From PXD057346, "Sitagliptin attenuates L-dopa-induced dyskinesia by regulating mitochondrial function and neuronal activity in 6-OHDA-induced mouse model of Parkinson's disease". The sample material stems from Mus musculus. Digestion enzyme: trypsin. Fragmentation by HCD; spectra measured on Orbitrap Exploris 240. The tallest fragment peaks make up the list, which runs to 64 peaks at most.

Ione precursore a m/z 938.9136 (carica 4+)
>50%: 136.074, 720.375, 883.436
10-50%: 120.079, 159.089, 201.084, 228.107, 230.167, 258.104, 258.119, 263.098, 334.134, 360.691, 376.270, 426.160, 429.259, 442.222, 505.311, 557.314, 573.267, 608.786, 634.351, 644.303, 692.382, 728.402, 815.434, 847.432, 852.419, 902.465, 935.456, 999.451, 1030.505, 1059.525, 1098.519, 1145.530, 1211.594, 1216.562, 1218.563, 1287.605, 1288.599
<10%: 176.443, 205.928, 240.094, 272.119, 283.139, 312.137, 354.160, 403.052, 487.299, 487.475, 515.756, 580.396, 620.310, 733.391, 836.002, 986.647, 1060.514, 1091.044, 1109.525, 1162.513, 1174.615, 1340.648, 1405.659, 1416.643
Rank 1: [TMT6plex]-AQQYYFDAAEAEAWMSEQELYM[Oxidation]MSEEK[TMT6plex]
Certainty: probable, 95%
Precursor mass error: -13.9 ppm | Intensity explained: 71% | Cleavages seen: 15 of 26 | Source protein: Spectrin beta chain, non-erythrocytic 1 (Sptbn1, Q62261) | Location: 1594-1620 | Species: Mus musculus | Measured neutral mass: 3751.625 Da | Stretches of unproven order: A1-Q2, A11-L20, M23-S24
Interpreted peaks: 120.079 (immonium F); 136.074 (immonium Y); 159.089 (immonium W); 201.084 (int(AE)); 230.167 (cleaved tag); 240.094 (int(EQ-H2O)); 258.104 (int(EQ)); 258.119 (int(AW)); 263.098 (int(FD)); 272.119 (int(AAE)); 334.134 (int(FDA)); 376.270 (y_1); 426.160 (int(YFD)); 429.259 (b_2); 487.299 (y_2-H2O); 505.311 (y_2); 557.314 (b_3); 634.351 (y_3); 692.382 (a_4); 720.375 (b_4); 852.419 (y_5); 883.436 (b_5); 935.456 (y_6-CH4SO); 999.451 (y_6); 1030.505 (b_6); 1098.519 (y_7-CH4SO); 1145.530 (b_7); 1162.513 (y_7); 1211.594 (y_8-CH4SO); 1216.562 (b_8); 1287.605 (b_9); 1288.599 (b_9 iso1); 1416.643 (b_10)